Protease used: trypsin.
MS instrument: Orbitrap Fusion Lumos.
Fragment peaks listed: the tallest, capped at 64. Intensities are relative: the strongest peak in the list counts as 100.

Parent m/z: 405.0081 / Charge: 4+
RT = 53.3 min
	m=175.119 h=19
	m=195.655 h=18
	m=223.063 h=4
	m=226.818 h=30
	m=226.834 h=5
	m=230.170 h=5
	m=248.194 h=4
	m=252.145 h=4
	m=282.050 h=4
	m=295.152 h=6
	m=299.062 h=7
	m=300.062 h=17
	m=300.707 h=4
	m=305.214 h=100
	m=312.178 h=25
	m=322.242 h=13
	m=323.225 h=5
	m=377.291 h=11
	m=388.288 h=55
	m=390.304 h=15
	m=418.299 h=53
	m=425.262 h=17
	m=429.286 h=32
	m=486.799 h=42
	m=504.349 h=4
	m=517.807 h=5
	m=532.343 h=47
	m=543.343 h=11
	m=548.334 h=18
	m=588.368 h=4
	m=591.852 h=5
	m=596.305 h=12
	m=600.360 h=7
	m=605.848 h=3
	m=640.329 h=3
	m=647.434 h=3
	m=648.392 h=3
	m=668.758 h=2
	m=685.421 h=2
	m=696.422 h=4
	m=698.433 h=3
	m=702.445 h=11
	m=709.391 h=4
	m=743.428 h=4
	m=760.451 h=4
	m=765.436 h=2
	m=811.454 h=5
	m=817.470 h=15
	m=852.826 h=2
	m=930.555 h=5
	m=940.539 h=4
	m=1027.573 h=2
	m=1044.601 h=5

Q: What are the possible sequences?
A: (tmtpro)-INLDK(tmtpro)IHR
Conf.: confident, 99%
Other possibilities: n/a

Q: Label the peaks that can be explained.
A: 175.119 (y1), 295.152 (y2-NH3), 305.214 (cleaved tag), 312.178 (y2), 390.304 (a1), 418.299 (b1), 425.262 (y3), 429.286 (y4++), 486.799 (y5++), 504.349 (a2), 532.343 (b2), 543.343 (y6++), 548.334 (int(DK(tmtpro))), 588.368 (b5-NH3++), 591.852 (y7-NH3++), 600.360 (y7++), 743.428 (b4-NH3), 760.451 (b4)